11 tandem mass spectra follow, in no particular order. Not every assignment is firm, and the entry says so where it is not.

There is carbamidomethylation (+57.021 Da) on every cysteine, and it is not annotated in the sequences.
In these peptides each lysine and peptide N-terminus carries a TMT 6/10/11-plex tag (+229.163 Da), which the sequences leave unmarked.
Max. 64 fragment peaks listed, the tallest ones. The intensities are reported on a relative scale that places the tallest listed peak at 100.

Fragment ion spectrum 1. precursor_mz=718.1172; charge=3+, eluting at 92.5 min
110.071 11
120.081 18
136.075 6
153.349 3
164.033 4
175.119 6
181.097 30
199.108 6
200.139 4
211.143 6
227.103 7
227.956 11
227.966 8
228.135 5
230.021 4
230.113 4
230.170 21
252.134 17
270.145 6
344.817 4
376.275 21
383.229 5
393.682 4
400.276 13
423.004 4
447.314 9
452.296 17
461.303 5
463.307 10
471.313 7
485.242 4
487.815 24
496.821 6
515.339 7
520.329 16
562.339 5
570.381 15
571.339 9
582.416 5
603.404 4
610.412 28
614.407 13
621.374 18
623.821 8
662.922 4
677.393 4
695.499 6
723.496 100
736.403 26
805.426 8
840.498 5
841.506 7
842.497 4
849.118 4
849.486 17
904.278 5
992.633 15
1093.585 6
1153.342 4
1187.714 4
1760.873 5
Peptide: AVPILPTAIVVLDTGSK
Probability correct: 99%
Precursor mass error: +0.6 ppm
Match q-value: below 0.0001
Order not fixed by the main ion series: A1-V2, P3-I4, P6-A8, I9-V11
Ions assigned: [(230.170, "intact tag"), (252.134, "internal-PTA-H2O"), (270.145, "internal-PTA"), (376.275, "y1"), (383.229, "internal-LPTA"), (400.276, "b2"), (463.307, "y2"), (520.329, "y3"), (582.416, "a4"), (610.412, "b4"), (621.374, "y4"), (695.499, "a5"), (723.496, "b5"), (736.403, "y5"), (849.486, "y6"), (992.633, "b8")]

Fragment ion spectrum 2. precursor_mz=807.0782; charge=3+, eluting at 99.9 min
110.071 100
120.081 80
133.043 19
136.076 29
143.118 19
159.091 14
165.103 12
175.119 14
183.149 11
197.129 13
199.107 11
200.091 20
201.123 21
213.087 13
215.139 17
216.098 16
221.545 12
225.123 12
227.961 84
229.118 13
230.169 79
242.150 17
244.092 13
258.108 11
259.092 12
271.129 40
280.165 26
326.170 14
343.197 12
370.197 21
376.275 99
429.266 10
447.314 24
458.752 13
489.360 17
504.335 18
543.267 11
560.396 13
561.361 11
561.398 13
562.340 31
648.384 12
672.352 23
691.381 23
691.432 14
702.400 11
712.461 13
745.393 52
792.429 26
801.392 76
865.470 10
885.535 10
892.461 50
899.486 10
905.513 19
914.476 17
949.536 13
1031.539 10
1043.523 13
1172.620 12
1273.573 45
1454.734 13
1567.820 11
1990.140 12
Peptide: AQNEELEDDLQLTEDAK
Probability correct: 99%
Precursor mass error: -1.7 ppm
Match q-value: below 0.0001
Order not fixed by the main ion series: A1-Q2, N3-E4, L10-Q11
Ions assigned: [(230.169, "intact tag"), (343.197, "internal-QLT"), (376.275, "y1"), (429.266, "b2"), (447.314, "y2"), (562.340, "y3"), (672.352, "b4"), (691.381, "y4"), (792.429, "y5"), (801.392, "b5"), (905.513, "y6"), (914.476, "b6"), (1043.523, "b7"), (1273.573, "b9")]

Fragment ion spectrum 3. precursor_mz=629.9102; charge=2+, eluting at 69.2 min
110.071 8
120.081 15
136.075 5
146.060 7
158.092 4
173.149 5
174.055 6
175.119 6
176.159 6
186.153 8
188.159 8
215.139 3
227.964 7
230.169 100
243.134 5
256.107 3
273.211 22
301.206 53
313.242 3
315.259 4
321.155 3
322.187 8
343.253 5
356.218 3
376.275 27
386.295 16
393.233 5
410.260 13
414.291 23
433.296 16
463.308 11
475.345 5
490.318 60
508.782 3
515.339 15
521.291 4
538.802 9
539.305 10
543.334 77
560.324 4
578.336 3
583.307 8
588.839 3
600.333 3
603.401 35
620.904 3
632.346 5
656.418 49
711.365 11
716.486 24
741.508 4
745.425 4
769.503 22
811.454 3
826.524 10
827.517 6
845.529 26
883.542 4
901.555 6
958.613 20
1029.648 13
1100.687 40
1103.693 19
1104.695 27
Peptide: AIELLGGK
Probability correct: 99%
Precursor mass error: -0.3 ppm
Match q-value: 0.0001
Order not fixed by the main ion series: none
Ions assigned: [(215.139, "internal-IE-CO"), (230.169, "intact tag"), (243.134, "internal-IE"), (273.211, "a1"), (301.206, "b1"), (356.218, "internal-IEL"), (376.275, "y1"), (386.295, "a2"), (414.291, "b2"), (433.296, "y2"), (490.318, "y3"), (515.339, "a3"), (543.334, "b3"), (603.401, "y4"), (620.904, "prec-H2O(2+)"), (656.418, "b4"), (716.486, "y5"), (741.508, "a5"), (769.503, "b5"), (826.524, "b6"), (827.517, "y6-H2O"), (845.529, "y6"), (883.542, "b7"), (958.613, "y7")]

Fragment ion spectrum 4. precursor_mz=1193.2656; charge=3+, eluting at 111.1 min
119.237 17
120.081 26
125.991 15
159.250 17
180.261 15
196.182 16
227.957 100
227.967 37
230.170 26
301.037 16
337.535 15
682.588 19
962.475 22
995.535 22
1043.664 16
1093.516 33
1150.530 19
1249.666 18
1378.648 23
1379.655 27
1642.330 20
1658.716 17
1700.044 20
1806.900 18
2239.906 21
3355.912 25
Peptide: LQFDNDMGIDFVLNNGGWVFATQNFEK
Probability correct: 60%
Ions assigned: [(120.081, "immonium F"), (230.170, "intact tag"), (962.475, "b6"), (995.535, "y6"), (1093.516, "b7"), (1150.530, "b8"), (1378.648, "b10"), (1379.655, "b10 iso1")]

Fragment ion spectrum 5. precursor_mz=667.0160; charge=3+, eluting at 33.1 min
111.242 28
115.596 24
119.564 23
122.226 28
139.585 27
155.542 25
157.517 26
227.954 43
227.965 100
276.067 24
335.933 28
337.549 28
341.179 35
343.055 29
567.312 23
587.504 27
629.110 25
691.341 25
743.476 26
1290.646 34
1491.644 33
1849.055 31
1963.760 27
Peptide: EAHNNANNLSQSNK
Probability correct: 60%
Ions assigned: [(341.179, "b4(2+)"), (567.312, "b3")]

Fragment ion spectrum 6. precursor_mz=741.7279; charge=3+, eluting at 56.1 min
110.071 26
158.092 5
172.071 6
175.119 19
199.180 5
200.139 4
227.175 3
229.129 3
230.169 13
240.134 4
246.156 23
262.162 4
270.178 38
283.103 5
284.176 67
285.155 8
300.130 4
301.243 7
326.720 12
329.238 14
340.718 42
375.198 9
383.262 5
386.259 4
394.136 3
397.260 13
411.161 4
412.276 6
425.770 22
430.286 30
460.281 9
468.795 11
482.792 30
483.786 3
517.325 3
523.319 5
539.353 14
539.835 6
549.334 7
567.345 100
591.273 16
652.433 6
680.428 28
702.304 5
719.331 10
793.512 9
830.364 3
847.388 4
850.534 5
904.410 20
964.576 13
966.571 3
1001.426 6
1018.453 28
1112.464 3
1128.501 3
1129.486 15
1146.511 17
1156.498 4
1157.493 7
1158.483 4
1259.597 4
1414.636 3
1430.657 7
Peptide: VTHLLGNIQNGQQSEEAR
Probability correct: 99%
Precursor mass error: +0.5 ppm
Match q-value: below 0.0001
Order not fixed by the main ion series: S14-E15
Ions assigned: [(110.071, "immonium H"), (158.092, "y1-NH3"), (172.071, "internal-GN"), (175.119, "y1"), (199.180, "internal-LL-CO"), (227.175, "internal-LL"), (229.129, "y2-NH3"), (230.169, "intact tag"), (246.156, "y2"), (284.176, "b3(2+)"), (285.155, "internal-LGN"), (300.130, "internal-QNG"), (301.243, "a1"), (329.238, "b1"), (340.718, "b4(2+)"), (375.198, "y3"), (397.260, "b5(2+)"), (412.276, "b2-H2O"), (425.770, "b6(2+)"), (430.286, "b2"), (482.792, "b7(2+)"), (539.353, "a3"), (549.334, "b3-H2O"), (567.345, "b3"), (591.273, "y5"), (652.433, "a4"), (680.428, "b4"), (702.304, "y6-NH3"), (719.331, "y6"), (793.512, "b5"), (830.364, "y7-NH3"), (847.388, "y7"), (850.534, "b6"), (904.410, "y8"), (964.576, "b7"), (1001.426, "y9-NH3"), (1018.453, "y9"), (1128.501, "y10-H2O"), (1129.486, "y10-NH3"), (1146.511, "y10"), (1259.597, "y11"), (1430.657, "y13")]

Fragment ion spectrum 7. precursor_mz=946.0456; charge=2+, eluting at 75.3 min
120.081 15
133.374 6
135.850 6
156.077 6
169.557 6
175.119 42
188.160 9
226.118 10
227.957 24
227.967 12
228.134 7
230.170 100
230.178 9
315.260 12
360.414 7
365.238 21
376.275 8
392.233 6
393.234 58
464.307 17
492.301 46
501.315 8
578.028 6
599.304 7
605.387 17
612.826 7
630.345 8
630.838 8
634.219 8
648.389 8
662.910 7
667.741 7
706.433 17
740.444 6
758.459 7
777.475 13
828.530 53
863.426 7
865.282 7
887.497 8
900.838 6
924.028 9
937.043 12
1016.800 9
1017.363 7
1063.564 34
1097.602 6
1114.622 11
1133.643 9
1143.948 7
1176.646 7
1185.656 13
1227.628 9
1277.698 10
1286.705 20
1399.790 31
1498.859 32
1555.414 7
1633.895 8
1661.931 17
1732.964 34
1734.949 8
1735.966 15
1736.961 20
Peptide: YVLTANGDLTIVQVR
Probability correct: 99%
Precursor mass error: -0.6 ppm
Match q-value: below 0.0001
Order not fixed by the main ion series: N6-D8, V12-V14
Ions assigned: [(175.119, "y1"), (228.134, "internal-VQ"), (230.170, "intact tag"), (365.238, "a1"), (393.234, "b1"), (464.307, "a2"), (492.301, "b2"), (501.315, "y4"), (605.387, "b3"), (706.433, "b4"), (777.475, "b5"), (828.530, "y7"), (937.043, "prec-H2O(2+)"), (1063.564, "b8"), (1097.602, "y10-NH3"), (1114.622, "y10"), (1176.646, "b9"), (1185.656, "y11"), (1277.698, "b10"), (1286.705, "y12"), (1399.790, "y13"), (1498.859, "y14")]

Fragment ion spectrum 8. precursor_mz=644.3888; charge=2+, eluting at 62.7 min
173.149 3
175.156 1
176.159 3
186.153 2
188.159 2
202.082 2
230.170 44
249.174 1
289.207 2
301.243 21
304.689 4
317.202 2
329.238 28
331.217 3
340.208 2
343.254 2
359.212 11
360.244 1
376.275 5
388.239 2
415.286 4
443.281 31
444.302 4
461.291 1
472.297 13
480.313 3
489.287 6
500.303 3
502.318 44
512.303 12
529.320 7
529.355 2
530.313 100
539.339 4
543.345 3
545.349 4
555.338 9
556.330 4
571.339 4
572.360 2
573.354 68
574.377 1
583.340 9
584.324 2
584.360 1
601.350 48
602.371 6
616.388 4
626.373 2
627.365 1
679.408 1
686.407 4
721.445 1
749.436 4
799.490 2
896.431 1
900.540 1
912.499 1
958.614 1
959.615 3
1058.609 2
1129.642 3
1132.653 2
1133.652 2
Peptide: SATLFYK
Probability correct: 90%
Precursor mass error: -0.8 ppm
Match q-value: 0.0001
Order not fixed by the main ion series: none
Ions assigned: [(230.170, "intact tag"), (289.207, "a1"), (317.202, "b1"), (360.244, "a2"), (376.275, "y1"), (388.239, "b2"), (461.291, "a3"), (489.287, "b3"), (539.339, "y2"), (574.377, "a4"), (584.360, "b4-H2O"), (602.371, "b4"), (686.407, "y3"), (721.445, "a5"), (749.436, "b5"), (799.490, "y4"), (900.540, "y5"), (912.499, "b6")]

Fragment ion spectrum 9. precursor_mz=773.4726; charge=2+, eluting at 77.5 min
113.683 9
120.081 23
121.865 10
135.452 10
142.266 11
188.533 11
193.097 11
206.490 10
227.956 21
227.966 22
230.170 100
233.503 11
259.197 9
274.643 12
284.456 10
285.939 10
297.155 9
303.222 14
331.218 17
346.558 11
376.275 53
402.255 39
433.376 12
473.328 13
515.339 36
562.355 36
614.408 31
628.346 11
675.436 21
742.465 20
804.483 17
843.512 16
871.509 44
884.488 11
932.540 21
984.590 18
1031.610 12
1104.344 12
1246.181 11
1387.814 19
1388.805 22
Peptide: TALVQEIWK
Probability correct: 99%
Precursor mass error: -1.7 ppm
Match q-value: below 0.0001
Order not fixed by the main ion series: none
Ions assigned: [(230.170, "intact tag"), (303.222, "a1"), (331.218, "b1"), (376.275, "y1"), (402.255, "b2"), (515.339, "b3"), (562.355, "y2"), (614.408, "b4"), (675.436, "y3"), (742.465, "b5"), (804.483, "y4"), (843.512, "a6"), (871.509, "b6"), (932.540, "y5"), (984.590, "b7"), (1031.610, "y6")]

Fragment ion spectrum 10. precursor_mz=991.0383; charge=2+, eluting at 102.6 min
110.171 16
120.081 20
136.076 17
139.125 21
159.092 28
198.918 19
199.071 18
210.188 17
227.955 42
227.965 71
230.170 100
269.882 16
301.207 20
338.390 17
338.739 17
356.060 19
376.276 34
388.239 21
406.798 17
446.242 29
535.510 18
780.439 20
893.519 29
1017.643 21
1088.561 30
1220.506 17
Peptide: ASLNNLMDILMCK
Probability correct: 90%
Precursor mass error: +0.4 ppm
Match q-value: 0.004
Order not fixed by the main ion series: L3-D8, L10-C12
Ions assigned: [(230.170, "intact tag"), (301.207, "b1"), (376.276, "y1"), (388.239, "b2"), (780.439, "y4"), (893.519, "y5"), (1088.561, "b8")]

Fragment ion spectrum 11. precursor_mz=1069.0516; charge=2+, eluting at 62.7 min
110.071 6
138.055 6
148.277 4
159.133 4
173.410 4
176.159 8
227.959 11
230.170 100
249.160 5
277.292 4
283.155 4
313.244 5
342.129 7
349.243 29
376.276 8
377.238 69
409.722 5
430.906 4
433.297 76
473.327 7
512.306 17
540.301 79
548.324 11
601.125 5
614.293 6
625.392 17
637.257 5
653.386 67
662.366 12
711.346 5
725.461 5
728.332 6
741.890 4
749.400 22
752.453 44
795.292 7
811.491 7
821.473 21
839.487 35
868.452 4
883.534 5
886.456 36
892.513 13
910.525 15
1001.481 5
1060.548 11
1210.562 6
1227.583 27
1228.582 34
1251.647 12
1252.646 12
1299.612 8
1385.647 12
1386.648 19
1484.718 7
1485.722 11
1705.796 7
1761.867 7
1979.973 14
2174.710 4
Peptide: FYLVSAPEDHSNDGK
Probability correct: 99%
Precursor mass error: -0.3 ppm
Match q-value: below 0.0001
Order not fixed by the main ion series: P7-E8
Ions assigned: [(110.071, "immonium H"), (230.170, "intact tag"), (342.129, "internal-PED"), (349.243, "a1"), (376.276, "y1"), (377.238, "b1"), (433.297, "y2"), (512.306, "a2"), (540.301, "b2"), (548.324, "y3"), (614.293, "y9(2+)"), (625.392, "a3"), (653.386, "b3"), (662.366, "y4"), (749.400, "y5"), (752.453, "b4"), (811.491, "a5"), (821.473, "b5-H2O"), (839.487, "b5"), (868.452, "y6-H2O"), (886.456, "y6"), (892.513, "b6-H2O"), (910.525, "b6"), (1001.481, "y7"), (1060.548, "prec-NH3(2+)"), (1210.562, "y9-NH3"), (1227.583, "y9"), (1228.582, "y9 iso1"), (1251.647, "b9"), (1252.646, "b9 iso1"), (1385.647, "y11"), (1386.648, "y11 iso1"), (1484.718, "y12"), (1485.722, "y12 iso1")]

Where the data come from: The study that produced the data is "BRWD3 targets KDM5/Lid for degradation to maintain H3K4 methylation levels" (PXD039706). The sample was taken from Drosophila melanogaster. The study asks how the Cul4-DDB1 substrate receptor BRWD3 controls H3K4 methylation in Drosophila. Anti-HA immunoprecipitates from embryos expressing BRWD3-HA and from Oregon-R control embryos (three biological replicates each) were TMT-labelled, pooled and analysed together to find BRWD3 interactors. Recorded for this sample: material: embryos; time: 18-24 h after egg laying; extract: anti-HA immunoprecipitation; mixed conditions: BRWD3-HA IP and Oregon-R control IP, 3 replicates each. Proteolytic enzyme: trypsin. Acquisition: HCD on Orbitrap Fusion.